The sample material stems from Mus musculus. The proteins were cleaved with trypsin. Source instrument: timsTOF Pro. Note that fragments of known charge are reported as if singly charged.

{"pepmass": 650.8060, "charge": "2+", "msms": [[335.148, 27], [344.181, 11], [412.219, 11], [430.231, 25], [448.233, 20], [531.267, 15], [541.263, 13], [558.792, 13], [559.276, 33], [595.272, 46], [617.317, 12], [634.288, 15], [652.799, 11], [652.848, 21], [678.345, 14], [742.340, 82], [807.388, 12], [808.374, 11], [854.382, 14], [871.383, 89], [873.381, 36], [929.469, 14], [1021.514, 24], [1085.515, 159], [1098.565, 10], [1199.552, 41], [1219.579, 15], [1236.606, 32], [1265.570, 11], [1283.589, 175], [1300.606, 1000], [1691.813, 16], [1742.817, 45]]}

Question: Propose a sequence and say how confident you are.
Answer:
  TNK[+86.0368]EFM[+15.9949]LC[+57.0215]R	90%

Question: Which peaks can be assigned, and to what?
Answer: 335.148 is y2, 448.233 is y3, 595.272 is y4, 742.340 is y5, 871.383 is y6, 1085.515 is y7, 1199.552 is y8, 430.231 is b3, 559.276 is b4, 678.345 is y5-CH4SO, 807.388 is y6-CH4SO, 1021.514 is y7-CH4SO, 412.219 is b3-H2O, 541.263 is b4-H2O, 1300.606 is p